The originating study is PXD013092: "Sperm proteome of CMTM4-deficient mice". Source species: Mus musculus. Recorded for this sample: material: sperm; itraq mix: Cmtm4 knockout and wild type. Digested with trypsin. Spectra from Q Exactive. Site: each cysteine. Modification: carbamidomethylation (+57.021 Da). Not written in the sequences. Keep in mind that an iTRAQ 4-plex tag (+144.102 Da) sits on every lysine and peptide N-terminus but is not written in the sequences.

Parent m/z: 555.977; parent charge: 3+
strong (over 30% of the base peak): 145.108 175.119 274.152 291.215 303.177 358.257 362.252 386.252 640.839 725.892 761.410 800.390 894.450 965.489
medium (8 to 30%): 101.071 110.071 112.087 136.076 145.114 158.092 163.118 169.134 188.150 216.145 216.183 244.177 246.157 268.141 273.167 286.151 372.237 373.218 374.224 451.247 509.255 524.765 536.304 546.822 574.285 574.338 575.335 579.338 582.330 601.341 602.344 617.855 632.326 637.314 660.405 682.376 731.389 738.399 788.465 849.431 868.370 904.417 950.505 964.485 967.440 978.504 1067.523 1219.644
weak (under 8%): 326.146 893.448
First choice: AGLPVQRPEAAEQR (99%)
Mods: only the fixed ones
Protein's organism: Mus musculus
Precursor neutral mass: 1664.909 Da
Residues the ladder does not order: P4-R7, P8-E9
Peaks accounted for: 175.119 (y1) | 303.177 (y2) | 800.390 (y7) | 640.839 (y11(2+)) | 725.892 (y13(2+)) | 216.145 (b1) | 273.167 (b2) | 386.252 (b3) | 546.822 (b9(2+)) | 617.855 (b11(2+)) | 682.376 (b12(2+)) | 158.092 (y1-NH3) | 286.151 (y2-NH3) | 1067.523 (y9-NH3) | 632.326 (y11-NH3(2+)) | 188.150 (a1) | 358.257 (a3) | 101.071 (imm(Q)) | 112.087 (imm(R-NH3)) | 145.108 (intact tag)